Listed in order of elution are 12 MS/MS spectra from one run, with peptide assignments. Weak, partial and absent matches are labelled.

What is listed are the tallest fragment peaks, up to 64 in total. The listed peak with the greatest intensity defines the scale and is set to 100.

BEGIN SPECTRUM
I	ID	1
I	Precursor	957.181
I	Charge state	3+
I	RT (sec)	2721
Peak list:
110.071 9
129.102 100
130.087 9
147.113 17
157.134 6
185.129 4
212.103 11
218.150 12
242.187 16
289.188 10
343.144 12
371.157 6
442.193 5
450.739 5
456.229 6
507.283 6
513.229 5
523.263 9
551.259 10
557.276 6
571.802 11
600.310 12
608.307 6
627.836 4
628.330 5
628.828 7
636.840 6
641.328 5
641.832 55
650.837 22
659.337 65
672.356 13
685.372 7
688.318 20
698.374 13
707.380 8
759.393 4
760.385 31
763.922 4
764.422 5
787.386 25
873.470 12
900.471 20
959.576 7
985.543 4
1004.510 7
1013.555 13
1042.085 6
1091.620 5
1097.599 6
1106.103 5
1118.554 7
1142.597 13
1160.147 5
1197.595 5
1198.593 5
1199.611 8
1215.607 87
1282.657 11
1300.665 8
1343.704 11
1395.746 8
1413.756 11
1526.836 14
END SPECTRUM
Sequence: none found

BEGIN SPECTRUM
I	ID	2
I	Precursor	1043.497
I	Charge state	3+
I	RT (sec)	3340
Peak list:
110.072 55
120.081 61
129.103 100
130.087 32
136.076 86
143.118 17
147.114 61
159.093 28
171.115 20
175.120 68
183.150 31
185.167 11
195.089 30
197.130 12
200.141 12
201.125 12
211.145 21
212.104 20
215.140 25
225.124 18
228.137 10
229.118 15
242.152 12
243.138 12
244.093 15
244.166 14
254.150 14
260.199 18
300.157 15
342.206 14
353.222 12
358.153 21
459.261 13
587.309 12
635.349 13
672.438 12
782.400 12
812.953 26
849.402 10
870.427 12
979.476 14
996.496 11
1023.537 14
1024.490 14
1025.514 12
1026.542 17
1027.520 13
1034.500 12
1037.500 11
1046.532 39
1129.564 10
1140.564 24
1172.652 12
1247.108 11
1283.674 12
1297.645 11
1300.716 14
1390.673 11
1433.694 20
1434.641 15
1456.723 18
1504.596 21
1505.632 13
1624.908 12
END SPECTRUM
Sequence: YGQDATNVGDEGGFAPNIQENKEGLELLK with a sodium ion in place of a proton (+21.982 Da) (unlocalised) [0.40] / anything else [0.60]
Assignments: 120.081 immonium F, 129.103 y1-H2O, 130.087 y1-NH3, 136.076 immonium Y, 147.114 y1, 244.093 int EGG, 260.199 y2, 300.157 int EGL, 672.438 y6, 812.953 y14^2, 1037.500 p-H2O^3, 1140.564 y21^2, 1172.652 y10, 1247.108 y23^2, 1283.674 y11-NH3, 1297.645 y24^2, 1300.716 y11, 1390.673 y26^2, 1504.596 b15, 1624.908 y14

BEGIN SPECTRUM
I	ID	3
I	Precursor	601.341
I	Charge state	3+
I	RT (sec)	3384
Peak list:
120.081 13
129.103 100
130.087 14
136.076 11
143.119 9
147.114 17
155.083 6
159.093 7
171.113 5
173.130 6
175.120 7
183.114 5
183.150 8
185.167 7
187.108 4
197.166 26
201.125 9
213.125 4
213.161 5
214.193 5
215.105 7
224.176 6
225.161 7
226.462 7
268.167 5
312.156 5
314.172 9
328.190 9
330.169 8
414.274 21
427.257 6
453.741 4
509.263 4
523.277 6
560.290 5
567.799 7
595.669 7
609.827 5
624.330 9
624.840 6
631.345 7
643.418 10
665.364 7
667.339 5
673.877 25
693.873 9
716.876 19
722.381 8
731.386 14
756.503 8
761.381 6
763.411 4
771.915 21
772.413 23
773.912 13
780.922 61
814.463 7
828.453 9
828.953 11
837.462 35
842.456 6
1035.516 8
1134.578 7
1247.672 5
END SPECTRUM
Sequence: KIVDVLVEQNIVPGIK + a calcium ion in place of two protons (+37.947 Da) (site open) [0.90]
Assignments: 129.103 y1-H2O, 130.087 y1-NH3, 143.119 int GI-CO, 147.114 y1, 155.083 int PG, 171.113 int GI, 185.167 int IV-CO, 187.108 int VD-CO, 213.161 int IV, 214.193 a2, 215.105 int VD, 224.176 b2-H2O, 225.161 b2-NH3, 268.167 int PGI, 314.172 int VDV, 328.190 int IVD, 414.274 y4, 427.257 int IVDV, 509.263 y9-H2O^2, 567.799 y10^2, 595.669 p-NH3^3, 624.330 y11^2, 665.364 y12-NH3^2, 673.877 y12^2, 722.381 y13-H2O^2, 731.386 y13^2, 763.411 b14-NH3^2, 771.915 b14^2, 772.413 y14-NH3^2, 780.922 y14^2, 828.453 b15^2, 828.953 y15-NH3^2, 837.462 y15^2, 1035.516 y9, 1134.578 y10, 1247.672 y11

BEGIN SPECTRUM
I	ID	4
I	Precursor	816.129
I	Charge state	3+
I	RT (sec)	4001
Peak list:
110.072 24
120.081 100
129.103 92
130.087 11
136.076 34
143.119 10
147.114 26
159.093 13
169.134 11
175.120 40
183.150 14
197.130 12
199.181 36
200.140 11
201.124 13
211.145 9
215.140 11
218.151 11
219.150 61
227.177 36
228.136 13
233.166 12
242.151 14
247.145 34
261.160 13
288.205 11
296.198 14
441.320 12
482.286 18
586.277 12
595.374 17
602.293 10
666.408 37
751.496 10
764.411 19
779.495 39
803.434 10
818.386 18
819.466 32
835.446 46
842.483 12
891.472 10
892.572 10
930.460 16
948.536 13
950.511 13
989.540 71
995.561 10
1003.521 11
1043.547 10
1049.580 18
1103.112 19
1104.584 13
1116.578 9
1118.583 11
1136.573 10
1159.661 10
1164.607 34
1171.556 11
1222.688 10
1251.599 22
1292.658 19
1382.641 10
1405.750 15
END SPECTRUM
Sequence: no confident match

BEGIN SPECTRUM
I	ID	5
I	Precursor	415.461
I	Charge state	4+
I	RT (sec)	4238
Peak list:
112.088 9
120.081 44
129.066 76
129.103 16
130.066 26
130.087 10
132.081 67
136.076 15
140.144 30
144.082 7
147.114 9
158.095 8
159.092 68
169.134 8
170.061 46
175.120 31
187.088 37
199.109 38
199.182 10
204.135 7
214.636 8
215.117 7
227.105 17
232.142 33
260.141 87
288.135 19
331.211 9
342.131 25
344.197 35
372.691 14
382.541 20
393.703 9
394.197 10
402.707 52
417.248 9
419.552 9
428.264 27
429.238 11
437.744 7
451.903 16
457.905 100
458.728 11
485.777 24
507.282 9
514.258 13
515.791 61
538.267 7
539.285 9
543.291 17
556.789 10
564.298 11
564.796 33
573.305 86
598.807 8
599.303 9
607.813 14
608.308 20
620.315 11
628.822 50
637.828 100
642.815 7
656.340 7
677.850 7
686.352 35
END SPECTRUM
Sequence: no confident match

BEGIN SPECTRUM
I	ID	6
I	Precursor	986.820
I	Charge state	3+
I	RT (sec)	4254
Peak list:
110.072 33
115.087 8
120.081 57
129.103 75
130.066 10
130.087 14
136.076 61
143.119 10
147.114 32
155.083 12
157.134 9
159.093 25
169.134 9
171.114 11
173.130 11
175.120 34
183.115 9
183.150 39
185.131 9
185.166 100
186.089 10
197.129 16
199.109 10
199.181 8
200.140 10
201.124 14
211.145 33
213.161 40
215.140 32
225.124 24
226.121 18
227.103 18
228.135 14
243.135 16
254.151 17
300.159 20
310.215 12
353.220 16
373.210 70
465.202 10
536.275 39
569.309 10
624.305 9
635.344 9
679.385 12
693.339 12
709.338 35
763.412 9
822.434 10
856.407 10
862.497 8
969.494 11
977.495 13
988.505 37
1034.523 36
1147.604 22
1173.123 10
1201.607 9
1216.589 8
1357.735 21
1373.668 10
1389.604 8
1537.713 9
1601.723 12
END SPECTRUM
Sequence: VIENANVIM(+15.99)ATYEDPLLGDVQVYPEK plus a sodium ion in place of a proton (+21.982 Da), site not determined [0.40] / anything else [0.60]
Assignments: 129.103 y1-H2O, 130.066 y2-NH3^2, 130.087 y1-NH3, 136.076 immonium Y, 147.114 y1, 185.166 a2, 213.161 b2, 373.210 y3, 536.275 y4, 624.305 b6-NH3, 635.344 y5, 977.495 y8, 1034.523 y9, 1147.604 y10, 1216.589 y21^2, 1357.735 y12, 1373.668 y24^2, 1601.723 b14

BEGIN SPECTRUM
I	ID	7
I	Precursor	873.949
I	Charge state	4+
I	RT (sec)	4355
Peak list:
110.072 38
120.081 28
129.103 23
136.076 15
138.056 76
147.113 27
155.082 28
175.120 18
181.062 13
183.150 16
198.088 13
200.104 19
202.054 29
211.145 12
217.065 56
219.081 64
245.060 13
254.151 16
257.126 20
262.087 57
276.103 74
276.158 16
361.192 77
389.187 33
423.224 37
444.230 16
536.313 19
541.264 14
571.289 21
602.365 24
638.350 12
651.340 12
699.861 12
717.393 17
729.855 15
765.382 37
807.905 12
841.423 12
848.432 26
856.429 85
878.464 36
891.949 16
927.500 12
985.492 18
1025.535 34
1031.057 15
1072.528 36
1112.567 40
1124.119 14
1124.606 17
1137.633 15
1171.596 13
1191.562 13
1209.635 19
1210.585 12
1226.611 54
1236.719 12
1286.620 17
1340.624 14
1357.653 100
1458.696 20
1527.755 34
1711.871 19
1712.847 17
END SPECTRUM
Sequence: M(+15.99)NPLVSVLHLYDVVNAPGVTADVSHMDTGAVVR [0.75] / anything else [0.25]
Assignments: 110.072 immonium H, 136.076 immonium Y, 175.120 y1, 198.088 b2-CH4SO, 245.060 b2-NH3, 254.151 int PGV, 262.087 b2, 541.264 int PGVTAD, 571.289 b5, 602.365 y6, 699.861 b12^2, 717.393 y7, 729.855 y14^2, 807.905 y16^2, 848.432 y8, 856.429 y17^2, 891.949 y18^2, 985.492 y9, 1072.528 y10, 1171.596 y11, 1286.620 y12, 1340.624 y13-NH3, 1357.653 y13, 1458.696 y14

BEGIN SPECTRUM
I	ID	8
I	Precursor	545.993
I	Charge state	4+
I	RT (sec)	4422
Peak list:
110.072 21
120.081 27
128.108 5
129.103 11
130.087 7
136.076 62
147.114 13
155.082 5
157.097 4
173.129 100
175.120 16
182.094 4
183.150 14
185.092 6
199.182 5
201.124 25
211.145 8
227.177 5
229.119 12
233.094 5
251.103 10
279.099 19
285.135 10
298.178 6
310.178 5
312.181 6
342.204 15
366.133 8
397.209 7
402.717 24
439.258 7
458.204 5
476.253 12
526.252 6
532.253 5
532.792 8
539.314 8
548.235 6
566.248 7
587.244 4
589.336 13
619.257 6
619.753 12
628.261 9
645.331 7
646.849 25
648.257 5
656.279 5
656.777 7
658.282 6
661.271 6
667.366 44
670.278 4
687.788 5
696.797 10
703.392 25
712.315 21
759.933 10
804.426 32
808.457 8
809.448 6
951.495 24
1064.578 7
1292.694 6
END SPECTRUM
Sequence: QAFEEAIAELDTLGEESYK and a calcium ion in place of two protons (+37.947 Da), position not fixed by the fragments [0.40] / anything else [0.60]
Assignments: 120.081 immonium F, 129.103 y1-H2O, 130.087 y1-NH3, 136.076 immonium Y, 147.114 y1, 182.094 b2-H2O, 310.178 y2, 397.209 y3, 458.204 b4-H2O, 526.252 y4, 587.244 b5-H2O, 658.282 b6-H2O, 661.271 y11^2, 687.788 y12-H2O^2, 696.797 y12^2, 712.315 y6

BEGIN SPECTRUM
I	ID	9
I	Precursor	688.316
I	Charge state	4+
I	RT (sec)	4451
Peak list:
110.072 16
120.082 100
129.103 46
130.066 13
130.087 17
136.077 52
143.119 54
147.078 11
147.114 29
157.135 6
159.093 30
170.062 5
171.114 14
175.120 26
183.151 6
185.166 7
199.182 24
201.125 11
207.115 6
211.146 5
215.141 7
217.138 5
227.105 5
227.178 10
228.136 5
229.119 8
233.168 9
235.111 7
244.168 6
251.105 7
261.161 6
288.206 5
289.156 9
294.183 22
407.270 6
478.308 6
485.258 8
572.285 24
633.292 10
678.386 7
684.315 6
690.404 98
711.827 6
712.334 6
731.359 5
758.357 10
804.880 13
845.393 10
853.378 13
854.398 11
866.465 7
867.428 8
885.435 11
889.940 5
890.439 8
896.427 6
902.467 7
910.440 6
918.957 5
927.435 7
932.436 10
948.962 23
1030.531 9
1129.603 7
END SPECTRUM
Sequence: DYKEPPPAPLFEPGELSSWSFYR plus a calcium ion in place of two protons (+37.947 Da), site not determined [0.40] / anything else [0.60]
Assignments: 120.082 immonium F, 136.077 immonium Y, 159.093 immonium W, 175.120 y1, 251.105 a2, 485.258 y3, 572.285 y4, 633.292 b5, 712.334 b6-H2O, 758.357 y5, 845.393 y6, 853.378 b15^2, 932.436 y7

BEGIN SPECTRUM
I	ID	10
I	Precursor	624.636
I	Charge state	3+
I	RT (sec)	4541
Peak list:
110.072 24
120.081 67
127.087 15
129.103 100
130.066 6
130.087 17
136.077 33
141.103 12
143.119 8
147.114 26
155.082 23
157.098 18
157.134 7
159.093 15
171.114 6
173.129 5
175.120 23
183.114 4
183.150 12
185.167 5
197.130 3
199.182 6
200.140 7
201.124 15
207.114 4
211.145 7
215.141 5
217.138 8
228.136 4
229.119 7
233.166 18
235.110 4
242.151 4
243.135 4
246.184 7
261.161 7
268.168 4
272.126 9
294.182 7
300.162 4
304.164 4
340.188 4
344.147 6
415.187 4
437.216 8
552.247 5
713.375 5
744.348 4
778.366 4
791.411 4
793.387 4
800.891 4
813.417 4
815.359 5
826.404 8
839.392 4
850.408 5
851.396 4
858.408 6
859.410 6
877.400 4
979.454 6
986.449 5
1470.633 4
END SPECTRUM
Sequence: GVDLDALLDM(+15.99)STDELVK and a sodium ion in place of a proton (+21.982 Da), position not fixed by the fragments [0.40] / anything else [0.60]
Assignments: 129.103 a2, 130.087 y1-NH3, 147.114 y1, 157.098 b2, 246.184 y2, 272.126 b3, 344.147 int DLD, 415.187 int DLDA, 744.348 y13^2, 791.411 y7, 800.891 y14^2, 826.404 y15-CH4SO^2, 858.408 y15^2

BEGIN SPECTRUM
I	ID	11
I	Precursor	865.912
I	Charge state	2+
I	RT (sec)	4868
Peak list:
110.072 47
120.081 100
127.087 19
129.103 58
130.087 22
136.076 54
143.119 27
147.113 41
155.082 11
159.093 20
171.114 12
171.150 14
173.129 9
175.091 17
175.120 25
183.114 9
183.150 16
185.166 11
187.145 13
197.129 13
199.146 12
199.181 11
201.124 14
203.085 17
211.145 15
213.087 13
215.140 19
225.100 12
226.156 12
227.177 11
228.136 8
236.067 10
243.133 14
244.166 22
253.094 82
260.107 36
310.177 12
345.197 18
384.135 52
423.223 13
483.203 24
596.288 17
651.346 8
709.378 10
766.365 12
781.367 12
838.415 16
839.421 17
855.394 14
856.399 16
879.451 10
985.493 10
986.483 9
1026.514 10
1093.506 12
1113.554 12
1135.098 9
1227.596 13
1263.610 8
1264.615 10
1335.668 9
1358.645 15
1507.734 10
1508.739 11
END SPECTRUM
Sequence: AMGIMNSFIN(+0.98)DIFEK [0.99]
Assignments: 120.081 immonium F, 129.103 y1-H2O, 130.087 y1-NH3, 147.113 y1, 175.091 a2, 203.085 b2, 260.107 b3, 423.223 y3, 766.365 y6, 879.451 y7, 1026.514 y8, 1113.554 y9, 1227.596 y10, 1358.645 y11

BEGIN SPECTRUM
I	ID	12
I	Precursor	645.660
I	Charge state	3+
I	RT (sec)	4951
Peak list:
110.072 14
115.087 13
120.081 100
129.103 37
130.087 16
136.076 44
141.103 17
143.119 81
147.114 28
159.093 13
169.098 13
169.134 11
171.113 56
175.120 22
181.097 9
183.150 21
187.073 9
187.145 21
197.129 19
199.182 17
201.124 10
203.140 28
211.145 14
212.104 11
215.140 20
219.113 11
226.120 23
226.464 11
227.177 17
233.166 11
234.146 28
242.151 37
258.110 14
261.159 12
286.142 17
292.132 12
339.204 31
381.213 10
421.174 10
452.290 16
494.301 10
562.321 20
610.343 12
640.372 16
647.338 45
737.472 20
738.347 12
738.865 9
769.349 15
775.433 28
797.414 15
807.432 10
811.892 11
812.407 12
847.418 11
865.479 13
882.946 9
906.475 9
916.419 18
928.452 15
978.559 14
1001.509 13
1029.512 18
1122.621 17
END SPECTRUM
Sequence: GLAAFATDFLMGGVSAAVSK with a sodium ion in place of a proton (+21.982 Da); the site is not settled [0.90]
Assignments: 120.081 immonium F, 129.103 y1-H2O, 130.087 y1-NH3, 143.119 a2, 147.114 y1, 171.113 b2, 234.146 y2, 242.151 b3, 562.321 y6, 769.349 b8, 775.433 y9, 811.892 y16^2, 847.418 y17^2, 882.946 y18^2, 906.475 y10, 916.419 b9, 1001.509 a10, 1029.512 b10

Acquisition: The proteins underwent trypsin digestion. Fragmentation = HCD.